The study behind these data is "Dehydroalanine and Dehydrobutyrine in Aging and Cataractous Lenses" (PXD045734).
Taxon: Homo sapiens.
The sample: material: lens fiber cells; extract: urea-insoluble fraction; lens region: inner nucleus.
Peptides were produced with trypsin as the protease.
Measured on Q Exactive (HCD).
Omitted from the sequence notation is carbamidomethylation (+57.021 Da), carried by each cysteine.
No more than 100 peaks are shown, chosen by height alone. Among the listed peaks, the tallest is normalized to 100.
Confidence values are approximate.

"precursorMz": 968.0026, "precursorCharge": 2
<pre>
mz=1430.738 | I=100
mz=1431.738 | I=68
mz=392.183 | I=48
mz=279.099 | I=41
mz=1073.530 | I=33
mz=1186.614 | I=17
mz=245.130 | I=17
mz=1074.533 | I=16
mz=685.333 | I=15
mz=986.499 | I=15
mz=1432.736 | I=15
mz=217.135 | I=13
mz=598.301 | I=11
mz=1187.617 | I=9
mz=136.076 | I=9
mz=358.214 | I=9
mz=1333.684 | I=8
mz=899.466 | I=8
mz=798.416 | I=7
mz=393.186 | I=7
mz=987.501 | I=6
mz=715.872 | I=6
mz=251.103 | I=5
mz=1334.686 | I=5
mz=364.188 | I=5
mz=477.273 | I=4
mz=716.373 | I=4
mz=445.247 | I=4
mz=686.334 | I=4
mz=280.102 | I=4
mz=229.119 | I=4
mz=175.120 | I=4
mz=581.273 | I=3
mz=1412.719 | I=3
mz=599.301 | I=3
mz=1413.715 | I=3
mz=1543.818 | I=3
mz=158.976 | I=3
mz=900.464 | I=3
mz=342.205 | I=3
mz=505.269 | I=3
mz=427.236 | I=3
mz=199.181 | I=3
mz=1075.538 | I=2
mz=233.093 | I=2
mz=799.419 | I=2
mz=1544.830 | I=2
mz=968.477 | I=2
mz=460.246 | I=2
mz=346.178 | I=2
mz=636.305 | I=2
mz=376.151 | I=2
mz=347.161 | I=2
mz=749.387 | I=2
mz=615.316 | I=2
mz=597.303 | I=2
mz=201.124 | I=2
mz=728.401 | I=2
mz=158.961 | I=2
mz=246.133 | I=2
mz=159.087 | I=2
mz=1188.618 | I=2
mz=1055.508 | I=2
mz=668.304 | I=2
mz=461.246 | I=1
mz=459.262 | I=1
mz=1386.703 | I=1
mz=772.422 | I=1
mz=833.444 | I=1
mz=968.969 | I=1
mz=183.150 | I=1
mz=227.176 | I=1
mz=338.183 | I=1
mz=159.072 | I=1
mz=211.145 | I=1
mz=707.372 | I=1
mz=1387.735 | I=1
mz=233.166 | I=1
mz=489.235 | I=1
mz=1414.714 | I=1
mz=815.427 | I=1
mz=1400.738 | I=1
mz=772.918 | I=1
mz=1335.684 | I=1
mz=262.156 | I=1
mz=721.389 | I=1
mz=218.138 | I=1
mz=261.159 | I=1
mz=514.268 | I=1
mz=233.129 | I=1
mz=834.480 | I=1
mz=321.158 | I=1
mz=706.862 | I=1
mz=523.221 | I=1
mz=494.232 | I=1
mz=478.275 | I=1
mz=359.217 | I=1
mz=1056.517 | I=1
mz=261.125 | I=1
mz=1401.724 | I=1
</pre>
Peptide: YDLLPFLSSTISPYYR
Conf.: confident, 99%
PTMs: none
Taxon: Homo sapiens
Neutral mass: 1933.991 Da
Specificity: one end was not made by the enzyme
Stretches of unproven order: Y1-D2, P13-Y14
What each peak is: 136.076 imm. Y; 175.120 y1+; 183.150 internal LP-CO; 199.181 internal LL-CO; 201.124 internal LS; 211.145 internal LP; 217.135 internal PF-CO; 218.138 internal PF-CO isotope; 227.176 internal LL; 229.119 internal DL; 233.129 internal PY-CO; 233.166 internal FL-CO; 245.130 internal PF; 246.133 internal PF isotope; 251.103 a2+; 261.125 internal PY; 261.159 internal FL; 279.099 b2+; 280.102 b2+ isotope; 321.158 y2-NH3+; 338.183 y2+; 342.205 internal DLL; 358.214 internal LPF; 359.217 internal LPF isotope; 364.188 a3+; 392.183 b3+; 393.186 b3+ isotope; 445.247 internal PFLS; 477.273 a4+; 478.275 a4+ isotope; 505.269 b4+; 581.273 y4-NH3+; 598.301 y4+; 599.301 y4+ isotope; 668.304 y5-NH3+; 685.333 y5+; 686.334 y5+ isotope; 706.862 y12-H2O++; 715.872 y12++; 716.373 y12++ isotope; 749.387 b6+; 772.422 y13++; 772.918 y13++ isotope; 798.416 y6+; 799.419 y6+ isotope; 899.466 y7+; 900.464 y7+ isotope; 986.499 y8+; 987.501 y8+ isotope; 1073.530 y9+; 1074.533 y9+ isotope; 1075.538 y9+ 2nd isotope; 1186.614 y10+; 1187.617 y10+ isotope; 1188.618 y10+ 2nd isotope; 1333.684 y11+; 1334.686 y11+ isotope; 1335.684 y11+ 2nd isotope; 1412.719 y12-H2O+; 1413.715 y12-H2O+ isotope; 1414.714 y12-H2O+ 2nd isotope; 1430.738 y12+; 1431.738 y12+ isotope; 1432.736 y12+ 2nd isotope; 1543.818 y13+; 1544.830 y13+ isotope